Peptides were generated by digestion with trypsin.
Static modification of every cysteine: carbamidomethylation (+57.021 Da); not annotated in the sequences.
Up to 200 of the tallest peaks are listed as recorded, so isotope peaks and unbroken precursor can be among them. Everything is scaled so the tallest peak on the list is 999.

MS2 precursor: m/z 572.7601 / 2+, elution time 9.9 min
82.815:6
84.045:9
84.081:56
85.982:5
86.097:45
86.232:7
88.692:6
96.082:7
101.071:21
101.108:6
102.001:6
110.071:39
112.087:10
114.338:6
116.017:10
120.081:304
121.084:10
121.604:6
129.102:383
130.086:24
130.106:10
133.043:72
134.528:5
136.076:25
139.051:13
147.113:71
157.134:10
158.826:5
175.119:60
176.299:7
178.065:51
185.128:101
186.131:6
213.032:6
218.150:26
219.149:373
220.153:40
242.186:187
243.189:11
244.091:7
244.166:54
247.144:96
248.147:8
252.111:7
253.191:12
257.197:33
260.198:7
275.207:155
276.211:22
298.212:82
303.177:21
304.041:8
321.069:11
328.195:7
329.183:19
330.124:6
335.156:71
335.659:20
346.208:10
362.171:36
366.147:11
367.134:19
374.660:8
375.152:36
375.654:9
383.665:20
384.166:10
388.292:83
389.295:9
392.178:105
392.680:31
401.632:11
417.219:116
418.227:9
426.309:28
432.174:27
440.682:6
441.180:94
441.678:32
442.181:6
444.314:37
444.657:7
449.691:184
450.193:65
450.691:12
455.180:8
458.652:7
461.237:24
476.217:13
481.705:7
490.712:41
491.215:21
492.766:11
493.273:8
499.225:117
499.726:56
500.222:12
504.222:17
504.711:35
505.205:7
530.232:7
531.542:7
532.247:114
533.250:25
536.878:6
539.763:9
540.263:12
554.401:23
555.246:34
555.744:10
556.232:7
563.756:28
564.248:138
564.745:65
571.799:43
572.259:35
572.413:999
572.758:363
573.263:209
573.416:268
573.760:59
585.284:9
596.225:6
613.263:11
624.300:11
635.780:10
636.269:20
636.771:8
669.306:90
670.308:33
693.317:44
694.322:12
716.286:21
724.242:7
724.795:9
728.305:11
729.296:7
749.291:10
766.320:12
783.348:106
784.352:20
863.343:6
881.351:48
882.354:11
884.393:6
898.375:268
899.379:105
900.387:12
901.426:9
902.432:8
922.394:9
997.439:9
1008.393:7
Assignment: FVDNHDNQR, 99%
Mods: none
Elemental formula: C47H69N17O17
Theoretical neutral mass: 1143.5057 Da
Mass error: -0.1 ppm
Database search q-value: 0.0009
Measured neutral mass: 1143.506 Da
Fragment matches: 84.045: imm. Q-NH3; 101.071: imm. Q; 110.071: imm. H; 112.087: imm. R-NH3; 120.081: imm. F; 121.084: imm. F 13C; 175.119: y1; 219.149: a2; 220.153: a2 13C; 247.144: b2; 248.147: b2 13C; 252.111: internal-NH; 303.177: y2; 335.156: y5^2; 335.659: y5^2 13C; 362.171: b3; 367.134: internal-DNH; 383.665: y6-NH3^2; 384.166: y6-NH3^2 13C; 392.178: y6^2; 392.680: y6^2 13C; 417.219: y3; 418.227: y3 13C; 440.682: y7-H2O^2; 441.180: y7-NH3^2; 441.678: y7-NH3^2 13C; 442.181: y7-NH3^2 13C2; 449.691: y7^2; 450.193: y7^2 13C; 450.691: y7^2 13C2; 476.217: b4; 490.712: y8-NH3^2; 491.215: y8-NH3^2 13C; 499.225: y8^2; 499.726: y8^2 13C; 532.247: y4; 533.250: y4 13C; 563.756: precursor-H2O^2; 564.248: precursor-NH3^2; 564.745: precursor-NH3^2 13C; 572.758: precursor^2; 573.263: precursor^2 13C; 573.760: precursor^2 13C2; 669.306: y5; 670.308: y5 13C; 728.305: b6; 766.320: y6-NH3; 783.348: y6; 784.352: y6 13C; 881.351: y7-NH3; 882.354: y7-NH3 13C; 898.375: y7; 899.379: y7 13C; 900.387: y7 13C2; 997.439: y8